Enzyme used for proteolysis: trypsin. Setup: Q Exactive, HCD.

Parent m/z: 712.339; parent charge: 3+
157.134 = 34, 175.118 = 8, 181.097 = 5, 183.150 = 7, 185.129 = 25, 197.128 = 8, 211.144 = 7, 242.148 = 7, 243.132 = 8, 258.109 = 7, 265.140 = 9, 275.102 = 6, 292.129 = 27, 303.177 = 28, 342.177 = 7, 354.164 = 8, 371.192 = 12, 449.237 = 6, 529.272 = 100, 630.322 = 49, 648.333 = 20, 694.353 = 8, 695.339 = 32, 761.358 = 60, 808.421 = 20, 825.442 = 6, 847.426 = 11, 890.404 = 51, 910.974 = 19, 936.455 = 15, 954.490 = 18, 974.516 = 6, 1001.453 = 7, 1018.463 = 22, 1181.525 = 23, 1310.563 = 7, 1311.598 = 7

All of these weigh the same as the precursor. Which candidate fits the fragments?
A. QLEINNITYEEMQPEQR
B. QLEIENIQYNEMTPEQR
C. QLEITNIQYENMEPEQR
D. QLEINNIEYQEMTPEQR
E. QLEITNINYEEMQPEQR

D; QLEINNIEYQEMTPEQR. For the b and y ions, the match counts are 8 for A, 9 for B, 6 for C, 14 for D and 6 for E.

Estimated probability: 0.99
Interpreted peaks: y1 175.118, b2 242.148, int. LE 243.132, int. QE 258.109, y4²⁺ 265.140, int. YQ 292.129, y2 303.177, int. INN 342.177, b3-NH3 354.164, b3 371.192, y4 529.272, y5 630.322, b6-H2O 694.353, b6-NH3 695.339, y6 761.358, b7-NH3 808.421, b7 825.442, y7 890.404, b8 954.490, y8 1018.463, y9 1181.525, y10 1310.563